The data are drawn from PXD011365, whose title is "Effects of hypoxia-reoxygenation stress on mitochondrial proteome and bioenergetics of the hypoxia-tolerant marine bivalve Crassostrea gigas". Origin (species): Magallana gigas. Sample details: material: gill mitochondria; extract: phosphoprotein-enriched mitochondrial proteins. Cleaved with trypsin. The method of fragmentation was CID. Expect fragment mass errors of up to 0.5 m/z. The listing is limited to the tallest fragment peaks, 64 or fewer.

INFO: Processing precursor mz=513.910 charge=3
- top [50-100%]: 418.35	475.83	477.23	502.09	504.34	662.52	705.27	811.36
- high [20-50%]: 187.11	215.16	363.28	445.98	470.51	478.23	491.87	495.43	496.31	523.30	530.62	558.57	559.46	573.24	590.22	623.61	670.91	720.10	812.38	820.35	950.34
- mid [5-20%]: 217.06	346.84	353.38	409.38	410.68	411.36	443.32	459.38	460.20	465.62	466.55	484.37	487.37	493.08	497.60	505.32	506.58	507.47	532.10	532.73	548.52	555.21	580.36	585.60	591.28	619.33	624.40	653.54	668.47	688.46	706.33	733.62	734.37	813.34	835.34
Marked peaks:
| m/z | ion |
|---|---|
| 217.06 | b2 |
| 353.38 | y6²⁺ |
| 363.28 | y3 |
| 410.68 | y7²⁺ |
| 418.35 | b7²⁺ |
| 460.20 | y4-NH3 |
| 475.83 | b8²⁺ |
| 477.23 | y4 |
| 478.23 | y4 M+1 |
| 484.37 | y8²⁺ |
| 523.30 | b9-H2O²⁺ |
| 532.73 | b9²⁺ or y9-H2O²⁺ |
| 555.21 | b5-H2O |
| 573.24 | b5 |
| 580.36 | b10-H2O²⁺ |
| 590.22 | y5 |
| 591.28 | y5 M+1 |
| 662.52 | y11²⁺ |
| 705.27 | y6 |
| 706.33 | y6 M+1 |
| 720.10 | y12²⁺ |
| 820.35 | y7 |
| 835.34 | b7 |
| 950.34 | b8 |
Interpretation: TDKLDFDDLNSEK (prob. 99%)
Chemical formula: C65H102N16O27
Monoisotopic mass: 1538.7100 Da
Source protein: Retinol dehydrogenase 13 (A0A8W8I872)
Organism: Magallana gigas